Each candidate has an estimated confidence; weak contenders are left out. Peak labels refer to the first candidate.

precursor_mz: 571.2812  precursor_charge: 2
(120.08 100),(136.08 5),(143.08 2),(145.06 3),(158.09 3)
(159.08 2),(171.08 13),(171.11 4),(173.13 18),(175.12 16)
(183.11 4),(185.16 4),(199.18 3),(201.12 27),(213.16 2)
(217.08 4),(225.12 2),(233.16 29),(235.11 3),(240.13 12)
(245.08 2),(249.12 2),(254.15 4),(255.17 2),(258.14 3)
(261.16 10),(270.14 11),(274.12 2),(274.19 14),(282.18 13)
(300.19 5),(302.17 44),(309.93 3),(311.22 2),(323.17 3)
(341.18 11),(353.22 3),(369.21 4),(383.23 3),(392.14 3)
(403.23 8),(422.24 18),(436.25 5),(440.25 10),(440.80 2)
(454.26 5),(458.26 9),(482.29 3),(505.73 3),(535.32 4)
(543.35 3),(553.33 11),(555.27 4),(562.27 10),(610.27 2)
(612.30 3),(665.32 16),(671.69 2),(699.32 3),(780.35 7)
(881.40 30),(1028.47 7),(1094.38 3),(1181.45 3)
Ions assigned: 175.12 y1 +R, 274.19 y2 +V, 403.23 y3 +E, 665.32 y5 +FD, 780.35 y6 +D, 881.40 y7 +T, 1028.47 y8 +F, 261.16 b2 +IF, 158.09 y1-NH3, 505.73 y8-H2O^2+, 233.16 a2, 562.27 p-H2O^2+, 217.08 internal TD, 245.08 internal DE, 249.12 internal FT, 392.14 internal FDE, 120.08 imm(F)
Candidate sequences:
1) IFTDFDEVR	very strong, 99%
Molecular formula: C52H76N12O17
Theoretical neutral mass: 1140.5451 Da
Error: +2.4 ppm
Cleavages seen: 7 of 8
Protein: dynamin GTPase (Bma-drp-1, A0A1I9G0N1)
Protein positions: 136-144
Observed mass: 1140.548 Da
Residues the ladder does not order: F5-D6

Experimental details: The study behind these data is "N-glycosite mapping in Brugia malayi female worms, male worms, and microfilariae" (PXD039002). The sample was taken from Brugia malayi. Digest: trypsin. Spectra were acquired by HCD fragmentation; the instrument was Q Exactive.